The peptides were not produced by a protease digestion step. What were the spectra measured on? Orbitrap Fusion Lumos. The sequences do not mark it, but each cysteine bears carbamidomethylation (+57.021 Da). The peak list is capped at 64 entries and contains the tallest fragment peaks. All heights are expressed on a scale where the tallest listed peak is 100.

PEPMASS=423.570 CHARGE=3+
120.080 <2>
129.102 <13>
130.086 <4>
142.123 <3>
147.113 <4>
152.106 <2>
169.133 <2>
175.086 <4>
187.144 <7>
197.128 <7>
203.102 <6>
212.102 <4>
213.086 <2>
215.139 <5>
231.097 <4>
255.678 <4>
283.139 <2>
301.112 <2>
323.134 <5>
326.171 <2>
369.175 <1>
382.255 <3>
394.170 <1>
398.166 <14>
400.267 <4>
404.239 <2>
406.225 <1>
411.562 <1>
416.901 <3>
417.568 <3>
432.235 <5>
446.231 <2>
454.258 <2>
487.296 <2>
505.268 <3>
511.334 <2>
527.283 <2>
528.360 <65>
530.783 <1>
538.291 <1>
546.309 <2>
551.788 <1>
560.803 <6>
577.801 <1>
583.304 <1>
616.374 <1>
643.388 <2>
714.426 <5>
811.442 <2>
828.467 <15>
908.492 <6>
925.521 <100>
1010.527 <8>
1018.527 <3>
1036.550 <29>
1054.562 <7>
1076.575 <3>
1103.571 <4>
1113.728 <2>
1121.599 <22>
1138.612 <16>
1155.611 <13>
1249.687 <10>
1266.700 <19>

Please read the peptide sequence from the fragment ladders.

The precursor appears at m/z 423.570 with charge 3+; its neutral mass is 1267.688 Da.

The y-ion series, read from the C-terminus, with a start of 19.018 (water plus a proton):
y1 147.113: +128.095 = K
y 528.360: +381.247 = a gap, left open
y 643.388: +115.028 = D
y 714.426: +71.038 = A
y 828.467: +114.041 = N
y 925.521: +97.054 = P
y 1054.562: +129.041 = E
y 1155.611: +101.049 = T
Remainder from the last y ion to MH+: 113.08 = L/I

From these steps alone: LTEPNAD{381.247}K. L is written for L/I.

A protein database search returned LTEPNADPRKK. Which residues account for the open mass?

PRK weighs 381.249, for the gap of 381.247.
Calculated mass 1267.688 Da; observed 1267.688 Da.

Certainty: secure, 99%
What each peak is:
- y1, 147.113
- y4, 528.360
- y5, 643.388
- y6, 714.426
- y7, 828.467
- y8, 925.521
- y9, 1054.562
- y10, 1155.611
- b2, 215.139
- y1-18, 129.102
- y1-17, 130.086
- y4-17, 511.334
- y7-17, 811.442
- y7-17^2, 406.225
- y8-17, 908.492
- y8-18^2, 454.258
- y9-18, 1036.550
- b2-18, 197.128
- b3-18, 326.171
- a2, 187.144
- prec-18^3, 417.568
- int(TE-28), 203.102
- int(PN), 212.102
- int(DP), 213.086
- int(TE), 231.097
- int(PNA), 283.139
- int(NAD), 301.112
- int(PRK), 382.255
- int(PNAD), 398.166